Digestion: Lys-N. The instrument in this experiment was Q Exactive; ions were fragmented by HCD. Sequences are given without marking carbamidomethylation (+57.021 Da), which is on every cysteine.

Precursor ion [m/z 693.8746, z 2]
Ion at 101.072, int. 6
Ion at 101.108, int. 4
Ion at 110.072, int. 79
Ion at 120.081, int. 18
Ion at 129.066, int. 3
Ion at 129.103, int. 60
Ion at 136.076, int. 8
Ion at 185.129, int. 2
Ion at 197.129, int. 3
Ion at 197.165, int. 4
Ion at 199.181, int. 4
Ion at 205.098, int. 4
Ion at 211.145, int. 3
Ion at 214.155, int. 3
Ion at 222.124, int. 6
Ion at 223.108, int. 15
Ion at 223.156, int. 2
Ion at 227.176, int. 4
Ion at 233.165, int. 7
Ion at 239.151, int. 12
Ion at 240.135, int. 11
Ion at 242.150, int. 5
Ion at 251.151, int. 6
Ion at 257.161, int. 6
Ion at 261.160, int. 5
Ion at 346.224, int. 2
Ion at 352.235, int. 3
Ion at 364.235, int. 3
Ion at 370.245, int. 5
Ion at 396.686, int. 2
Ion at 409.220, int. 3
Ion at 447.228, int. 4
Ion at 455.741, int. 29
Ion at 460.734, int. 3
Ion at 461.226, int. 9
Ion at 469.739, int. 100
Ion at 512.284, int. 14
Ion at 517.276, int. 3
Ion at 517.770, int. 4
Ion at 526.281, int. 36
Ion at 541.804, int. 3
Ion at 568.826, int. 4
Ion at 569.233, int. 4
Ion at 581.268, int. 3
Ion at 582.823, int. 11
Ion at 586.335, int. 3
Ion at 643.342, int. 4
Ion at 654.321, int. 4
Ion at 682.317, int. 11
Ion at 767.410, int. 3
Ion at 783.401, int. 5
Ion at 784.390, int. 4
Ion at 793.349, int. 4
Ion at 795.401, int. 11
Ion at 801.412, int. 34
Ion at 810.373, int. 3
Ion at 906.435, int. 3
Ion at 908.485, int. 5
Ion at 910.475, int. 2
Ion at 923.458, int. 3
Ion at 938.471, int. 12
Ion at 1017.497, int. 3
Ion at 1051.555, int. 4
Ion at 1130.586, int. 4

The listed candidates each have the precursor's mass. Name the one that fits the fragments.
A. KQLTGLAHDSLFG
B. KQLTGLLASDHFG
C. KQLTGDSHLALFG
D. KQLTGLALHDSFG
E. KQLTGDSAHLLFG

Option E: KQLTGDSAHLLFG.

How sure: 0.99
Fragment annotation: immonium Q at 101.072, a1 at 101.108, immonium H at 110.072, immonium F at 120.081, internal-LL-CO at 199.181, y2-H2O at 205.098, internal-QL-CO at 214.155, y2 at 223.108, internal-HL-CO at 223.156, internal-LL at 227.176, internal-LF-CO at 233.165, b2-H2O at 239.151, b2-NH3 at 240.135, internal-QL at 242.150, internal-HL at 251.151, b2 at 257.161, internal-LF at 261.160, b3-H2O at 352.235, internal-HLL at 364.235, b3 at 370.245, internal-SAHL at 409.220, b9-H2O++ at 460.734, b9-NH3++ at 461.226, b9++ at 469.739, b10-H2O++ at 517.276, b10-NH3++ at 517.770, b10++ at 526.281, b11++ at 582.823, y5 at 586.335, b6 at 643.342, b8-H2O at 783.401, b8-NH3 at 784.390, b8 at 801.412, a9 at 910.475, b9 at 938.471, y10 at 1017.497, b10 at 1051.555, y11 at 1130.586